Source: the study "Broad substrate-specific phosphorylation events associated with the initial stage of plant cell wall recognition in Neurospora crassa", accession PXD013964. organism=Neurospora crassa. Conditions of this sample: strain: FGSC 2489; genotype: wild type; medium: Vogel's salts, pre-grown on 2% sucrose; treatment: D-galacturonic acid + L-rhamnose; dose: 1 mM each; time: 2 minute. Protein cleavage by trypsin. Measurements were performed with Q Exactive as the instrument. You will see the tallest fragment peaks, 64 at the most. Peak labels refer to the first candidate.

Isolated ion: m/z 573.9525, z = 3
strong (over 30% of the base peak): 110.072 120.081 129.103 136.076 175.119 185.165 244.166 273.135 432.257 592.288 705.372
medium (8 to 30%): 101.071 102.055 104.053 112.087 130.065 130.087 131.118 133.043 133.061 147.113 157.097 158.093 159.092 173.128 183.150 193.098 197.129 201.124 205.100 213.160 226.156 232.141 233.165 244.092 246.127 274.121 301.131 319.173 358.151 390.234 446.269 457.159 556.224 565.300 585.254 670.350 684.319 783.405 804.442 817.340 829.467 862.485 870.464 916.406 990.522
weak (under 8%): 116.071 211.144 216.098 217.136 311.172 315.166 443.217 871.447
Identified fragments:
  102.055 imm. E
  104.053 imm. M
  112.087 imm. R-NH3
  133.043 imm. C(cam)
  158.093 y1-NH3
  175.119 y1
  205.100 a2
  232.141 y2
  319.173 y3
  432.257 y4
  443.217 int EDVV
  457.159 int PDED
  556.224 int PDEDV
  592.288 y5
  705.372 y6
  804.442 y7
  817.340 b7
  916.406 b8
First choice: TMKPDEDVVIC[Carbamidomethyl]LSGR [99%]
Precursor mass error: +1.5 ppm; Backbone bonds with an ion: 8 of 14; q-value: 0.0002